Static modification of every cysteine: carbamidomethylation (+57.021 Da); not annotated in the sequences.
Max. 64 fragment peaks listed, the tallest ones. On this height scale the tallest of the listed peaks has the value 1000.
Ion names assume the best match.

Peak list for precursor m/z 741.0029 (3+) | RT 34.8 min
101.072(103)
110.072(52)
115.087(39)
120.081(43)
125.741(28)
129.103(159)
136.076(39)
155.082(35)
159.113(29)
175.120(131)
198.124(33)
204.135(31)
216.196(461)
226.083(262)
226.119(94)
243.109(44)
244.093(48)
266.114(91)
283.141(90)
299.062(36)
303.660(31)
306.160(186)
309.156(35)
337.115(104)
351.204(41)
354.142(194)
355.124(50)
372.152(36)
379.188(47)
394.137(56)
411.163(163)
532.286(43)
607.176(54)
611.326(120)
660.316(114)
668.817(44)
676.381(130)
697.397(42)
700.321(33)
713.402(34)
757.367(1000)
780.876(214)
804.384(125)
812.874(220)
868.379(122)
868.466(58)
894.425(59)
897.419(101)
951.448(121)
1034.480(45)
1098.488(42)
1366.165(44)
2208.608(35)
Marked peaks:
y1 +R: 175.120
y2 +M: 306.160
y5 +PQE: 660.316
y6 +P: 757.367
y6²⁺: 379.188
y7 +H: 894.425
y8 +G: 951.448
y9 +M[Oxidation]: 1098.488
y12²⁺ +GMI: 700.321
y14²⁺ +PQ: 812.874
b2 +EN: 244.093
b3 +Q: 372.152
y9-CH4SO: 1034.480
y14-CH4SO²⁺: 780.876
b2-H2O: 226.083
b3-H2O: 354.142
b3-NH3: 355.124
b4-H2O: 411.163
int(GP): 155.082
int(PQ-CO): 198.124
int(PQ): 226.119
int(NQ): 243.109
int(QGP): 283.141
immonium Q: 101.072
immonium H: 110.072
Proposed sequence: ENQGPAPQGMIM[Oxidation]GHPPQEMR 0.95
Modified residues: oxidation on M12; Chemical formula: C91H145N29O30S3; Monoisotopic mass: 2219.9874 Da; Share of listed intensity explained: 61%; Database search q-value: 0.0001; Protein match: pre-mRNA 3' end processing protein WDR33 (WDR33, Q9C0J8); Position in protein: 792-811; Observed mass: 2219.987 Da; Residues whose order the peaks leave open: E1-N2, G4-A6, P7-Q8, G9-I11, P16-E18

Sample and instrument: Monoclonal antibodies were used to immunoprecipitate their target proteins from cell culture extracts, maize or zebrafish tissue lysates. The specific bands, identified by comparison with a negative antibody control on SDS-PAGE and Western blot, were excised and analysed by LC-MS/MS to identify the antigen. Sample conditions: material: SDS-PAGE gel band of immunoprecipitate; treatment: immunoprecipitation with monoclonal antibody; extract: antibody pull-down, in-gel digest. Proteins were proteolysed with trypsin. Fragmentation used: HCD.